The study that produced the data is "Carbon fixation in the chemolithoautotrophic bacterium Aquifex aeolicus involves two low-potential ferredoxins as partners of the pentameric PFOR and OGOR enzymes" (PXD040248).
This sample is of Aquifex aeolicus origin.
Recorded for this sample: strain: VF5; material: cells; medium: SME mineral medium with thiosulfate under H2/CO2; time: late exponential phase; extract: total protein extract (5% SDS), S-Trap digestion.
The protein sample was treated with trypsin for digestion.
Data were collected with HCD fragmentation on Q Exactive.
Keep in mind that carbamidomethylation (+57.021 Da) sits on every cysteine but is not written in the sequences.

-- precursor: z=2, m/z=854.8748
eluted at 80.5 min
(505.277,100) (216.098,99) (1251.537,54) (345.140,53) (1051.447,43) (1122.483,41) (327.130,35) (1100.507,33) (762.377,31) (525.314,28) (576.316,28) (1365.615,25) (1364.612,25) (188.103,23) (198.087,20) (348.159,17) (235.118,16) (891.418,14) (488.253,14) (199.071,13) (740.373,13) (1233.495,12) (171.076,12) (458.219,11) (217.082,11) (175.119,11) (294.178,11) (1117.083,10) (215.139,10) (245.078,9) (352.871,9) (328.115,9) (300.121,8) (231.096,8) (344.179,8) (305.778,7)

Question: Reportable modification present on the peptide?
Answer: The answer is no.

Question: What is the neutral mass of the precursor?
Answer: 1707.735 Da [(m/z − 1.00728) × 2].

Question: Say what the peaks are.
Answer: y2+ +FK 294.178, y4+ +PN 505.277, y5+ +A 576.316, y7+ +GE 762.377, y8+ +E 891.418, y9+ +C 1051.447, y10+ +A 1122.483, y11+ +E 1251.537, y12+ +I 1364.612, b2+ +NT 216.098, b3+ +E 345.140, b4+ +I 458.219, y4-NH3+ 488.253, b2-H2O+ 198.087, b2-NH3+ 199.071, b3-H2O+ 327.130, b3-NH3+ 328.115, a2+ 188.103, internal TE 231.096, internal TEI 344.179, y12+ M+1 1365.615

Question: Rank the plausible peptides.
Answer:
#1 NTEIEACEGEAPNFK [99%]